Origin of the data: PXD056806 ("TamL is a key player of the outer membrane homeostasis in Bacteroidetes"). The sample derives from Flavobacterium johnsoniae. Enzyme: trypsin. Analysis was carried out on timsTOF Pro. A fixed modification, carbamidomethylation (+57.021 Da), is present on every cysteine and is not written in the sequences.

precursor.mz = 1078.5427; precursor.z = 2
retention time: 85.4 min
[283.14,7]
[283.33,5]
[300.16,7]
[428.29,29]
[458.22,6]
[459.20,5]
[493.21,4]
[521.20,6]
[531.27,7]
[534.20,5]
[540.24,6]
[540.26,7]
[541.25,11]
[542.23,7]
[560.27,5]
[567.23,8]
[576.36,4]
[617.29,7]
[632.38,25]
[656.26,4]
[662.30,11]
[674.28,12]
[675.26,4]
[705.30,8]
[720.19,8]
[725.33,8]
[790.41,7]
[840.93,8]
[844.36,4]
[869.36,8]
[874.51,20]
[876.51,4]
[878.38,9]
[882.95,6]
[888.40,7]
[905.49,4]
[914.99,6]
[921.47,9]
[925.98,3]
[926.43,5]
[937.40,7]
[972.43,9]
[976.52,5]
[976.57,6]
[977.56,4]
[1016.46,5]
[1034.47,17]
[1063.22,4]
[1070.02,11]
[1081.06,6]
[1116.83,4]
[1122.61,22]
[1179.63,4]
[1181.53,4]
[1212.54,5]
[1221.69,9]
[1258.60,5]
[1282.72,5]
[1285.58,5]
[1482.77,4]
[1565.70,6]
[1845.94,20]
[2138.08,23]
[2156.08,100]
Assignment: YFFTDGFGVFTELGFPIAK
Reliability: low, 50%
Close rivals: YFFTDGFGVFTEIGFPIAK [low, 50%]
The sequence fits with Ile and with Leu.
Neutral mass: 2155.071 Da
Matched peaks (top candidate): {"283.14": "a2", "300.16": "internal ELG", "428.29": "y4", "541.25": "b4-H2O", "632.38": "y6", "656.26": "b5-H2O", "674.28": "b5", "790.41": "y15-H2O++", "840.93": "y16-H2O++", "874.51": "y8", "878.38": "b7", "1016.46": "b9-H2O", "1034.47": "b9", "1070.02": "prec-NH3++", "1122.61": "y10", "1181.53": "b10", "1221.69": "y11", "1845.94": "y17", "2156.08": "prec"}